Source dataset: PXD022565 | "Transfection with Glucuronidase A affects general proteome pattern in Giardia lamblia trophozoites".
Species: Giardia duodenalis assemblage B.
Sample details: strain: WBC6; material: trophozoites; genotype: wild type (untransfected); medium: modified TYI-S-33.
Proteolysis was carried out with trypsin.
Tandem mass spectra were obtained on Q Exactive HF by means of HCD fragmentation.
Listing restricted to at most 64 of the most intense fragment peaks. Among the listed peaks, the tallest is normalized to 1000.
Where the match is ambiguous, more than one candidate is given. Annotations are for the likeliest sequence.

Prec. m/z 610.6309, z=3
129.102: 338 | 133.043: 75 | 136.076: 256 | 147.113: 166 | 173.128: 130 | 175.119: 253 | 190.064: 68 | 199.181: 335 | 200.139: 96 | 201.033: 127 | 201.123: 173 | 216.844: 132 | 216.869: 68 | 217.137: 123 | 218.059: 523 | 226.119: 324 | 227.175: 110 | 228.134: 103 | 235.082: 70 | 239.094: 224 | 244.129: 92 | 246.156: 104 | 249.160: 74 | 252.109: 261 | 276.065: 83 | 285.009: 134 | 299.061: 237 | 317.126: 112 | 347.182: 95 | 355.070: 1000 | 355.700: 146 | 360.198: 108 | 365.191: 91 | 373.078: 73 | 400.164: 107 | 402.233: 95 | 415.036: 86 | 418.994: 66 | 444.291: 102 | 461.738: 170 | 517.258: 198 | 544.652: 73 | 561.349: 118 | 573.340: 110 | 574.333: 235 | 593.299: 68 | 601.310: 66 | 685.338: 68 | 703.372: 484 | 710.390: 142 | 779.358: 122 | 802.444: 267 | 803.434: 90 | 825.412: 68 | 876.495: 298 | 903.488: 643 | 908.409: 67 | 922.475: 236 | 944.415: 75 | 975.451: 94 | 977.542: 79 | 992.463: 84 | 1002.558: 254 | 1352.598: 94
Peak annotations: 252.109: b2+, 175.119: y1+, 922.475: y8+, 517.258: y9-H2O++, 461.738: y8++, 355.700: y6++, 710.390: y6+, 779.358: b7+, 573.340: y5+, 444.291: y4+, 347.182: b3-H2O+, 1352.598: y12+, 365.191: b3+, 235.082: b2-NH3+, 593.299: b5+, 825.412: y7+, 908.409: b8+
Potential peptides: {"HNLIDADEPDHEAVVR": "70%", "HNLLDADEPDHEAVVR": "30%"}
The sequence fits with Ile and with Leu.